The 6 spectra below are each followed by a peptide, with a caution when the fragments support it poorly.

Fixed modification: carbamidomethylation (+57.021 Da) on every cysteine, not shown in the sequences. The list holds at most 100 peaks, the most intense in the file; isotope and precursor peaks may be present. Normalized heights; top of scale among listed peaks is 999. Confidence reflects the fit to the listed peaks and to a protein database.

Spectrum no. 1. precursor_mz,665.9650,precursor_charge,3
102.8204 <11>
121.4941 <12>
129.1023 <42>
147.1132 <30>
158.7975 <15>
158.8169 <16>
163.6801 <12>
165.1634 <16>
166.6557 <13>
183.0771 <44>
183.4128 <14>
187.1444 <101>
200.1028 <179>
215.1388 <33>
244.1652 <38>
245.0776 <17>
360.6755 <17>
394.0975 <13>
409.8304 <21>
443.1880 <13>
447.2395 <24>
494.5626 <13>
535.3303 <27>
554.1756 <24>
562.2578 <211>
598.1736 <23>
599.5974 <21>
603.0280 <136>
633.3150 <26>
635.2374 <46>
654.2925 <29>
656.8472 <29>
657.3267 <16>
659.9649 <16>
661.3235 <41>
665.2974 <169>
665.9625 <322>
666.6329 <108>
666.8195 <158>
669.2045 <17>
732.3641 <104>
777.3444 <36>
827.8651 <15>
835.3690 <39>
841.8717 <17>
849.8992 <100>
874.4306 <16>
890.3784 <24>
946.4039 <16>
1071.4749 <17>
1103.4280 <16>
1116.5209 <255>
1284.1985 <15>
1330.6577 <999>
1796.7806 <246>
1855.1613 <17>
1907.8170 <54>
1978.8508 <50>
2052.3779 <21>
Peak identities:
  147.1132 y(1)
  244.1652 y(2)
  835.3690 y(7)
  777.3444 y(13)^2+
  841.8717 y(14)^2+
  1796.7806 y(15)
  599.5974 y(15)^3+
  200.1028 b(2)
  443.1880 b(4)
  129.1023 y(1)-18
  946.4039 y(8)-17
  849.8992 y(15)-98^2+
  890.3784 y(15)-17^2+
  1907.8170 y(16)-17
  183.0771 b(2)-17
  659.9649 precursor-18^3+
  665.9625 precursor^3+
Candidate sequences:
1. AQNEFKDEAQSLSHS[Phospho]PK	0.60
2. AQNEFKDEAQSLS[Phospho]HSPK	0.20
3. AQNEFKDEAQS[Phospho]LSHSPK	0.10
Too few site-determining ions to place the modification firmly.
Species: Homo sapiens

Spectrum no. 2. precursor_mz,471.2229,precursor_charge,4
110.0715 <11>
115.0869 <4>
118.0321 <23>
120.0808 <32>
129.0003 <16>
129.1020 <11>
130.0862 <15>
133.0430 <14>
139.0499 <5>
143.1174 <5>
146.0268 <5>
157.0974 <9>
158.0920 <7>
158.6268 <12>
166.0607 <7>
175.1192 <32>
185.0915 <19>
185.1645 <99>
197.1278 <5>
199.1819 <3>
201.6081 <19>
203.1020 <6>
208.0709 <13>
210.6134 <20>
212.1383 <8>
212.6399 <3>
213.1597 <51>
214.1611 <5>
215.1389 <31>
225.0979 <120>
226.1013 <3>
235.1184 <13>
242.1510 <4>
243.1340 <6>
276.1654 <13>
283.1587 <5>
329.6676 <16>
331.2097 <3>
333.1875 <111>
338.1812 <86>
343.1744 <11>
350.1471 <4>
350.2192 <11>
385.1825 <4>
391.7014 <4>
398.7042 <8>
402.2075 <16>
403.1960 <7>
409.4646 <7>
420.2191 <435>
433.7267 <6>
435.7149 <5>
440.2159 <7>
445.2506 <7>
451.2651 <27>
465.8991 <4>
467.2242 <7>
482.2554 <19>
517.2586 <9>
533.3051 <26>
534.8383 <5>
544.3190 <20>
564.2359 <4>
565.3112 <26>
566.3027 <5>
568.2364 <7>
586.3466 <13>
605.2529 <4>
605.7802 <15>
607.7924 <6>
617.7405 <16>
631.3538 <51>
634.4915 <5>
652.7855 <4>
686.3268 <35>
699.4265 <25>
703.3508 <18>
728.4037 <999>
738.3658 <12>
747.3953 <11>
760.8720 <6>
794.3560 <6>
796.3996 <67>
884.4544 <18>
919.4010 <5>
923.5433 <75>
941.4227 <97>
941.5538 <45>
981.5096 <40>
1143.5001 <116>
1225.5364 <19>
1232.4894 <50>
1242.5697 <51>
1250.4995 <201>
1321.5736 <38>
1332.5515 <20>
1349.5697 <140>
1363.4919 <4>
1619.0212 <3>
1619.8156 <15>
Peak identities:
  175.1192 y(1)
  276.1654 y(2)
  333.1875 y(3)
  420.2191 y(4)
  210.6134 y(4)^2+
  533.3051 y(5)
  747.3953 y(7)
  884.4544 y(8)
  225.0979 b(2)
  338.1812 b(3)
  451.2651 b(4)
  565.3112 b(5)
  283.1587 b(5)^2+
  568.2364 b(9)^2+
  1250.4995 b(10)
  1349.5697 b(11)
  158.0920 y(1)-17
  402.2075 y(4)-18
  403.1960 y(4)-17
  201.6081 y(4)-18^2+
  433.7267 y(8)-18^2+
  1232.4894 b(10)-18
  1332.5515 b(11)-17
  1321.5736 a(11)
  110.0715 H immonium
  133.0430 C(cam) immonium
  226.1013 b(2) 13C
Candidate sequences:
1. SHLLNCCP[Oxidation]HDVLSGTR	0.70

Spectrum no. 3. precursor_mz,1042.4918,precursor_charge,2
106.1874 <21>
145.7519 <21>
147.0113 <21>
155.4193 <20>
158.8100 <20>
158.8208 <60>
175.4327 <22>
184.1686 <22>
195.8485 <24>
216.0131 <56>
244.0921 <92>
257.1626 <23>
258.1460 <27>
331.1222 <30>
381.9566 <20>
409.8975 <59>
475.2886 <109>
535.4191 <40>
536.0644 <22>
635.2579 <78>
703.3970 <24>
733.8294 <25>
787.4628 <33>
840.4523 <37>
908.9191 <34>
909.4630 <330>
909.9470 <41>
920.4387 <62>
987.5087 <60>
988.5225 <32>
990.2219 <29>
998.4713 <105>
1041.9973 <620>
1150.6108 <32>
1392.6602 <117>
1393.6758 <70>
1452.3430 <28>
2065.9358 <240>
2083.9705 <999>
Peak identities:
  475.2886 y(4)
  703.3970 y(6)
  840.4523 y(7)
  987.5087 y(8)
  1150.6108 y(9)
  1392.6602 y(11)
  920.4387 y(16)^2+
  244.0921 b(2)
  331.1222 b(3)
  258.1460 y(2)-17
Candidate sequences:
1. NESSSSVQNYFHLDSLQK isolated at M+1	0.90
Backbone bonds with an ion: 8 of 17; Species: Homo sapiens

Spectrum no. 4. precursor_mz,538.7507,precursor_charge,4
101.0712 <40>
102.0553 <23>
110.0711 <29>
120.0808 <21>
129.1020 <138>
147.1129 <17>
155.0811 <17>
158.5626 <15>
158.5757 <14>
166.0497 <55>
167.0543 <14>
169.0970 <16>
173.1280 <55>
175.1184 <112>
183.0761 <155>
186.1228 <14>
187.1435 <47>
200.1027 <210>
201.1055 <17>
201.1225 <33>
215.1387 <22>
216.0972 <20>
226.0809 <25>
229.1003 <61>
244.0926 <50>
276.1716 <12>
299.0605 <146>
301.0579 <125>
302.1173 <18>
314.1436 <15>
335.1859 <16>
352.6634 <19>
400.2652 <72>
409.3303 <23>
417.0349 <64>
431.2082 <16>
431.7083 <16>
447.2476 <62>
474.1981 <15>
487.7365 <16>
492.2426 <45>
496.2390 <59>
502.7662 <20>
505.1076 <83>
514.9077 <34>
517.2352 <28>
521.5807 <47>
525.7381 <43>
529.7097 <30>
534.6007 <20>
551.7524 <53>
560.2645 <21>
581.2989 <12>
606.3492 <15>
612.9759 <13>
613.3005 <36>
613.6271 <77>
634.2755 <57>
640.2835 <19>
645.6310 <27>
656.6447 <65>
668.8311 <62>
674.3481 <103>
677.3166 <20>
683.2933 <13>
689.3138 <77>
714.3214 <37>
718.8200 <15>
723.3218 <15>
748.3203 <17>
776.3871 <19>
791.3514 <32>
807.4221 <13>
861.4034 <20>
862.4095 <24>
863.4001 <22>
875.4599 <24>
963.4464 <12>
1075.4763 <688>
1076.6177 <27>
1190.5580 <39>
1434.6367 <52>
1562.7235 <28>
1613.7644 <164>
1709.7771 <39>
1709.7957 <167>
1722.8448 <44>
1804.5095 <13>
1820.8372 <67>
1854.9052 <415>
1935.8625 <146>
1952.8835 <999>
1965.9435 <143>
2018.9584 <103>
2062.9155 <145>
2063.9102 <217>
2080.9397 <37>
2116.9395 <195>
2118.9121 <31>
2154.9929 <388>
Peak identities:
  175.1184 y(1)
  400.2652 y(3)
  352.6634 y(5)^2+
  791.3514 y(6)
  496.2390 y(8)^2+
  560.2645 y(9)^2+
  1190.5580 y(10)
  1434.6367 y(12)
  1562.7235 y(13)
  521.5807 y(13)^3+
  1709.7957 y(14)
  613.6271 y(15)^3+
  1952.8835 y(16)
  2080.9397 y(17)
  200.1027 b(2)
  314.1436 b(3)
  517.2352 b(9)^2+
  606.3492 y(5)-98
  447.2476 y(8)-98^2+
  551.7524 y(9)-17^2+
  668.8311 y(12)-98^2+
  1820.8372 y(15)-18
  1854.9052 y(16)-98
  1935.8625 y(16)-17
  2062.9155 y(17)-18
  2063.9102 y(17)-17
  183.0761 b(2)-17
  173.1280 internal SL-28
  201.1225 internal SL
  216.0972 internal QS
  226.0809 internal NE-18
  244.0926 internal NE
  276.1716 internal FK
  101.0712 Q immonium
  102.0553 E immonium
  110.0711 H immonium
  120.0808 F immonium
  201.1055 b(2) 13C
Candidate sequences:
1. AQNEFKDEAQSLSHS[Phospho]PKR	0.95
Backbone bonds with an ion: 13 of 17; Species: Homo sapiens

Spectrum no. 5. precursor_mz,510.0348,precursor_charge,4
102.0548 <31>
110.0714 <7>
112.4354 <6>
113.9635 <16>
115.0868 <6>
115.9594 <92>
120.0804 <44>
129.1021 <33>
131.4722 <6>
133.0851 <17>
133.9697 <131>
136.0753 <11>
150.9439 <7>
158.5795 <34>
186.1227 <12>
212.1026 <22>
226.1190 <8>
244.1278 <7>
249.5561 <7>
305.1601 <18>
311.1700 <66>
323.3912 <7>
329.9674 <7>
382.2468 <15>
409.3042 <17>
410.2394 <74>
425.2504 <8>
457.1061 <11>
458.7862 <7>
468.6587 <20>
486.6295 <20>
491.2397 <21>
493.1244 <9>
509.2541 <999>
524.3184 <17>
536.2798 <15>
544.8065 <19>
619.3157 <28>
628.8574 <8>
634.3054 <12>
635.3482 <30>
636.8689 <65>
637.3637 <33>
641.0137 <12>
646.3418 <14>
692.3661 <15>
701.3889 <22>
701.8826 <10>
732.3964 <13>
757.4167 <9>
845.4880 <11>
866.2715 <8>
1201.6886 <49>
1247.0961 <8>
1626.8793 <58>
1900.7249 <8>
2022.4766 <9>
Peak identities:
  619.3157 y(5)
  732.3964 y(6)
  845.4880 y(7)
  544.8065 y(9)^2+
  1201.6886 y(10)
  636.8689 y(11)^2+
  701.3889 y(12)^2+
  1626.8793 y(14)
  311.1700 b(3)
  410.2394 b(4)
  635.3482 b(6)
  129.1021 y(1)-18
  212.1026 internal PN
  226.1190 internal PQ
  244.1278 internal DK
  536.2798 internal PNVPQ
  102.0548 E immonium
  110.0714 H immonium
  120.0804 F immonium
Candidate sequences:
1. VPNVPQEALDKLLSFTHK isolated at M+1	0.99
Backbone bonds with an ion: 9 of 17; Species: Homo sapiens

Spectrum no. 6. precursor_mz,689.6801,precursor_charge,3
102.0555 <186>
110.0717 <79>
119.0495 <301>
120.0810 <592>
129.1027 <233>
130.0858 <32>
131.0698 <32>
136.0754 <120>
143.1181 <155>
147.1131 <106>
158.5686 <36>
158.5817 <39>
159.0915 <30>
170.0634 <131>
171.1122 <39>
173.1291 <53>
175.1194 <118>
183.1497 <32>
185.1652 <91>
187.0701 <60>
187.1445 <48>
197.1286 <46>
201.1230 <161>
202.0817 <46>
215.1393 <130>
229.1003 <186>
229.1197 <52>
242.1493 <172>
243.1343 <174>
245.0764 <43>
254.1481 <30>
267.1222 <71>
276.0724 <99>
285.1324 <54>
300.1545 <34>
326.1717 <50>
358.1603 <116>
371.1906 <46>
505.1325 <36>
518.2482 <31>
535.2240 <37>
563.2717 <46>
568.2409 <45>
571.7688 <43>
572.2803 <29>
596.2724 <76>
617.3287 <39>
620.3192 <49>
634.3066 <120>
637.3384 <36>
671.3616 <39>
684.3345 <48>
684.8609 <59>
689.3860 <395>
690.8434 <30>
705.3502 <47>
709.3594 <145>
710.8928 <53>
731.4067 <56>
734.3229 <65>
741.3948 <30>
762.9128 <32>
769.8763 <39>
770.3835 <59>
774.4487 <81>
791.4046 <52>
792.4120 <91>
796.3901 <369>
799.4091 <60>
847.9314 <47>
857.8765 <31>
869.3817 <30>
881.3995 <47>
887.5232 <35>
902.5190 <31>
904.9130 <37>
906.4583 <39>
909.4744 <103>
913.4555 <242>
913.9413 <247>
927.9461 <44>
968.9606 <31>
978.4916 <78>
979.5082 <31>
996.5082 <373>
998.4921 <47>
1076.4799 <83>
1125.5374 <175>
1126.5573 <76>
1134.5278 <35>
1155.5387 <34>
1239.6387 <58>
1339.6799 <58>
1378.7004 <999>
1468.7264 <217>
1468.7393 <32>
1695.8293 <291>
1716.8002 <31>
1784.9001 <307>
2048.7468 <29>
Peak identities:
  147.1131 y(1)
  596.2724 y(5)
  709.3594 y(6)
  796.3901 y(7)
  909.4744 y(8)
  996.5082 y(9)
  1125.5374 y(10)
  563.2717 y(10)^2+
  1339.6799 y(12)
  1468.7264 y(13)
  791.4046 y(14)^2+
  998.4921 y(18)^2+
  242.1493 b(3)
  371.1906 b(4)
  129.1027 y(1)-18
  130.0858 y(1)-17
  978.4916 y(9)-18
  300.1545 internal GIE
  358.1603 internal IED
  102.0555 E immonium
  110.0717 H immonium
Candidate sequences:
1. AGIEDIETLESLSLD[Dehydrated]QHSK	0.65
2. AGIEDIETLESLSLDQHS[Dehydrated]K	0.20
Too few site-determining ions to place the modification firmly.
Species: Homo sapiens

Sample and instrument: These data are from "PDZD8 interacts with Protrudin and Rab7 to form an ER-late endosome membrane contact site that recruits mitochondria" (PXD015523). Organism(s): Homo sapiens. The study identifies interaction partners of the ER protein PDZD8 and of Protrudin (ZFYVE27) to characterise an ER–late endosome membrane contact site. Endogenous proteins were immunoprecipitated from crosslinked HCT116 cells with anti-PDZD8 or anti-Protrudin antibodies, or without antibody as control, in three biological replicates each, and analysed by label-free mass spectrometry. Digestion was done with trypsin. Run on Q Exactive Plus. Fragments with a clear isotope pattern were recalculated as singly charged ions.